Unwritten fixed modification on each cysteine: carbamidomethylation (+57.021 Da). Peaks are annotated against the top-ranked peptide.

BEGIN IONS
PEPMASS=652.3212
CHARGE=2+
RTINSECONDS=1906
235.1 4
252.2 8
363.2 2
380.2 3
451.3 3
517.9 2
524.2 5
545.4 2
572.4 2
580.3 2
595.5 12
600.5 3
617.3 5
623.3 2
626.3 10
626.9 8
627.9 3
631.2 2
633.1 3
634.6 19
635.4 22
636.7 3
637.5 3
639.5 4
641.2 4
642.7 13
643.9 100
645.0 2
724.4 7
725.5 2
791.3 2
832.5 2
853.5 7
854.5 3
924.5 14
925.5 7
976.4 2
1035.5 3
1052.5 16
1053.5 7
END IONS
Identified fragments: 524.2 (y4), 637.5 (y5), 724.4 (y6), 853.5 (y7), 924.5 (y8), 1052.5 (y9), 595.5 (y10²⁺), 252.2 (b2), 380.2 (b3), 451.3 (b4), 580.3 (b5), 1035.5 (y9-NH3), 235.1 (b2-NH3), 363.2 (b3-NH3), 725.5 (y6+i), 854.5 (y7+i), 925.5 (y8+i), 1053.5 (y9+i)
Proposed peptide: NHQAESLSVYR
Assignment confidence: 0.99
Alternatives: none close
Mods: none | Matched intensity: 33% | Bond coverage: 7 of 10 | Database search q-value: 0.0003 | Protein match: Phosphatidylinositol 3-kinase regulatory subunit alpha (CGI_10026383, K1QRS6) | Protein positions: 314-324 | Protein's organism: Magallana gigas | Order not fixed by the main ion series: S8-R11

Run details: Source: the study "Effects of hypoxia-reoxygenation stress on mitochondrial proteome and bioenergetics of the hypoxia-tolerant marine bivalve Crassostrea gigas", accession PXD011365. Species sampled: Magallana gigas. Conditions of this sample: material: gill mitochondria; extract: phosphoprotein-enriched mitochondrial proteins. Digestion: trypsin. Ions fragmented via CID. Fragment masses are of low resolution, good to about 0.5 m/z.